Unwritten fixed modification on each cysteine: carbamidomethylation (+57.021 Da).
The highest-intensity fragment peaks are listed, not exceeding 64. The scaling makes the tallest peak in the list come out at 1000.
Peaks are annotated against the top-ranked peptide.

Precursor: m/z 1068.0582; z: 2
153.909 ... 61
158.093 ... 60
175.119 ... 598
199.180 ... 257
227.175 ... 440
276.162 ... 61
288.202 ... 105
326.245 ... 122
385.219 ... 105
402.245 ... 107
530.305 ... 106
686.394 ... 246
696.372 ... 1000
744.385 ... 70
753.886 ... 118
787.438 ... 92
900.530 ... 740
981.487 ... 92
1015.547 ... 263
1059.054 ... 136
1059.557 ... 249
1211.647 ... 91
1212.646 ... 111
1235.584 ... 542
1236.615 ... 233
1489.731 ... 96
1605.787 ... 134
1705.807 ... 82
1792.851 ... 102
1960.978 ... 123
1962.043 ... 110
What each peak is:
y12++	696.372
y8	900.530
y1	175.119
b11	1235.584
b2	227.175
y9	1015.547
a2	199.180
p-NH3++	1059.557
y6	686.394
p-H2O++	1059.054
b15	1605.787
b18	1960.978
b3	326.245
b14++	753.886
y11-NH3 13C	1212.646
y3	402.245
y4	530.305
y2	288.202
y3-NH3	385.219
y16-NH3	1792.851
b14-NH3	1489.731
y7	787.438
y11-NH3	1211.647
y15-NH3	1705.807
b7	744.385
y1-NH3	158.093
Best match: LLVSSEDYGRDLTGVQNLR
Probability correct: 99%
Close rivals: none in contention
Calculated mass: 2134.1018 Da; Matched intensity: 92%; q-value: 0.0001; Precursor neutral mass: 2134.102 Da

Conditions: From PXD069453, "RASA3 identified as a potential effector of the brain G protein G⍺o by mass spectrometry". Species of origin: Mus musculus. Conditions of this sample: material: whole brain lysate immunoprecipitate; treatment: control IgG IP; extract: gel plug in-gel tryptic digest. Digestion: trypsin. Spectra were acquired on Q Exactive Plus.